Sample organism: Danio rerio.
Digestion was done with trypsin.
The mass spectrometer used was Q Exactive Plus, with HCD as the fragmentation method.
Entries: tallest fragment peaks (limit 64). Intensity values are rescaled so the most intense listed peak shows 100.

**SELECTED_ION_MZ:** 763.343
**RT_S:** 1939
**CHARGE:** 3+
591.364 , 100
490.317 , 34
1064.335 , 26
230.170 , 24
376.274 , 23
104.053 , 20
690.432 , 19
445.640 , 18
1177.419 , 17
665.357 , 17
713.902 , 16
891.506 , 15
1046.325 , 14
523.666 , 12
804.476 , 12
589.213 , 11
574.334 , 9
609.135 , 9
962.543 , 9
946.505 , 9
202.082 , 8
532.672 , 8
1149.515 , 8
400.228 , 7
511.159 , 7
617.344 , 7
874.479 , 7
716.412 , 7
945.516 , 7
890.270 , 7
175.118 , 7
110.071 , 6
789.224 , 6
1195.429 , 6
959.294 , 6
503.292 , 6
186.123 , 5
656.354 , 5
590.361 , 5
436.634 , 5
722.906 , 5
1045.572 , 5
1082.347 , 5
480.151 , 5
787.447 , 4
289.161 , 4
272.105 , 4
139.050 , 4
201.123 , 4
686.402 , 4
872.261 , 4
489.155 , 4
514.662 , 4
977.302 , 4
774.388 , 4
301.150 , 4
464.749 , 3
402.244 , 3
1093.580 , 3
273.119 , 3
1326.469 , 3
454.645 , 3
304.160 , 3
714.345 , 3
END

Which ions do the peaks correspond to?
104.053,imm. M
110.071,imm. H
201.123,internal SL
202.082,internal SN
230.170,tag ion
273.119,internal ASN
301.150,internal SNV
376.274,y1
445.640,b7-H2O^2
454.645,b7^2
489.155,b8-H2O^2
490.317,y2
511.159,b4-H3PO4
532.672,b9-H2O^2
574.334,y3-NH3
589.213,b10-H2O^2
591.364,y3
609.135,b4
690.432,y4
787.447,y5-NH3
789.224,b6-H2O
804.476,y5
874.479,y6-NH3
890.270,b7-H2O
891.506,y6
945.516,y7-NH3
962.543,y7
977.302,b8-H2O
1064.335,b9-H2O
1082.347,b9
1093.580,y8
1177.419,b10-H2O
1195.429,b10
1326.469,b11

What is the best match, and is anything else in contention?
[Acetyl]-M[Oxidation]DHS[Phospho]PTTSSLMASNVTNK[TMT6plex]
Conf.: very high